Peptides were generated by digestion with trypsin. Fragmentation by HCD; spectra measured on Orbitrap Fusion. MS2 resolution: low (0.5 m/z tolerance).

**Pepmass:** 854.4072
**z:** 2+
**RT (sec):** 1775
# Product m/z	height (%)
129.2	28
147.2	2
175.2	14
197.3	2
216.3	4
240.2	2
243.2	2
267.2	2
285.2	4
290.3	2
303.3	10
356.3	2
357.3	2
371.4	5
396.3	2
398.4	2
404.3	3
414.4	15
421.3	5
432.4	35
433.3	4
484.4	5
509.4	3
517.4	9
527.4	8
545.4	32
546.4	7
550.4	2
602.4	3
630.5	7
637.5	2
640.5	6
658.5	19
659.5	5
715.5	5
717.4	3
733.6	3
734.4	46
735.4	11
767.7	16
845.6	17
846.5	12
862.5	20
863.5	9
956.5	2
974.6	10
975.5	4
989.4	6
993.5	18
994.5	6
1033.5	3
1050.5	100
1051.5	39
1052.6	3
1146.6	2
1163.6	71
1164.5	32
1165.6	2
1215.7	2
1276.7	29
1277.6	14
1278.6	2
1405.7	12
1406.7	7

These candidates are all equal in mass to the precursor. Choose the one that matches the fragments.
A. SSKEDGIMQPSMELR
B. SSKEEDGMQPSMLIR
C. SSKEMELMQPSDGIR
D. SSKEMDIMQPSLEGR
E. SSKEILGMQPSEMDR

Which one? E, SSKEILGMQPSEMDR. Matching b and y ions: 7 for A, 9 for B, 6 for C, 9 for D and 20 for E.

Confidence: secure
Peak annotations: 147.2 (a2) | 175.2 (b2 or y1) | 285.2 (b3-H2O) | 290.3 (y2) | 303.3 (b3) | 414.4 (b4-H2O) | 421.3 (y3) | 432.4 (b4) | 433.3 (b4 13C) | 517.4 (a5) | 527.4 (b5-H2O) | 545.4 (b5) | 546.4 (b5 13C) | 550.4 (y4) | 630.5 (a6) | 637.5 (y5) | 640.5 (b6-H2O) | 658.5 (b6) | 659.5 (b6 13C) | 715.5 (b7) | 717.4 (y6-NH3) | 734.4 (y6) | 735.4 (y6 13C) | 767.7 (y13^2 or b14^2) | 845.6 (prec-H2O^2) | 862.5 (y7) | 863.5 (y7 13C) | 956.5 (b9-H2O) | 974.6 (b9) | 993.5 (y8) | 994.5 (y8 13C) | 1033.5 (y9-NH3) | 1050.5 (y9) | 1051.5 (y9 13C) | 1146.6 (y10-NH3) | 1163.6 (y10) | 1164.5 (y10 13C) | 1276.7 (y11) | 1277.6 (y11 13C) | 1405.7 (y12) | 1406.7 (y12 13C)